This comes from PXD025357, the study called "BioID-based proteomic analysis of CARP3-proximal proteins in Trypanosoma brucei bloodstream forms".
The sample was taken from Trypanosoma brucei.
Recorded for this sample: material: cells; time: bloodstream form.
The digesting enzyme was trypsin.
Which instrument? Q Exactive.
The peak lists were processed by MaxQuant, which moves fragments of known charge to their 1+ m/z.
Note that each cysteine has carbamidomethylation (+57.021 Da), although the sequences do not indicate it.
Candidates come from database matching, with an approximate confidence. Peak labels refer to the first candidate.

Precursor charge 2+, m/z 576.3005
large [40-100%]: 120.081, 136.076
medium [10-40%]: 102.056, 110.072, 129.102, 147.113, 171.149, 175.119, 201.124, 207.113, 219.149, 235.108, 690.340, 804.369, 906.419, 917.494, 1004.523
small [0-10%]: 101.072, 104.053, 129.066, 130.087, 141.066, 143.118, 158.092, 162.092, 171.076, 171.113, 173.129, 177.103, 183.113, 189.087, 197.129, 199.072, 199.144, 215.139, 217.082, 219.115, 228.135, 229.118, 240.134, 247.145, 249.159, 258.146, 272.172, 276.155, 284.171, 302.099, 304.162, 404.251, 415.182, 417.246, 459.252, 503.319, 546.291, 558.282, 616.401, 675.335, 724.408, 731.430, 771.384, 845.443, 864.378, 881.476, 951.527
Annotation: 120.081: Imm-F, 1004.523: y_9, 917.494: y_8, 129.102: y_1-H2O, 207.113: a_2, 147.113: y_1, 102.056: Imm-E, 235.108: b_2, 201.124: internal DI-CO, 404.251: y_3, 731.430: y_6, 130.087: y_1-NH3, 616.401: y_5, 276.155: y_2, 503.319: y_4, 229.118: internal DI, 459.252: y_8++, 258.146: y_2-H2O, 302.099: internal GED, 415.182: internal GEDI
Possible sequences:
#1 FSGEDIVKEK (almost certain)
PTMs: none
Theoretical neutral mass: 1150.5870 Da
Share of listed intensity explained: 51%
Backbone bonds with an ion: 8 of 9
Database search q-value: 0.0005
Stretches of unproven order: G3-E4